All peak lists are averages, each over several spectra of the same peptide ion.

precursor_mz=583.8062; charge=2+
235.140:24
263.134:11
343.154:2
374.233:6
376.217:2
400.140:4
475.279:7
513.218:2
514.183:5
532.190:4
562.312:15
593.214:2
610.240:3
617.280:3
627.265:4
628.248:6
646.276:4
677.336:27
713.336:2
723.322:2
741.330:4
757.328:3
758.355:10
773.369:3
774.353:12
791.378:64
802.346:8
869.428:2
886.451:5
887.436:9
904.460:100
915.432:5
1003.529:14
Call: YVLNDSTNIK
Confidence: 99%
Mods: none; Elemental formula: C51H83N13O18; Monoisotopic mass: 1165.5979 Da; Intensity explained: 80%; Bond coverage: 7 of 9
Explained peaks: 235.140 is a2 | 263.134 is b2 | 343.154 is int(LND) | 374.233 is y3 | 376.217 is b3 | 475.279 is y4 | 562.312 is y5 | 677.336 is y6 | 773.369 is y7-H2O | 774.353 is y7-NH3 | 791.378 is y7 | 886.451 is y8-H2O | 887.436 is y8-NH3 | 904.460 is y8 | 1003.529 is y9

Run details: Sample origin: Zea mays. The fragmentation method was CID.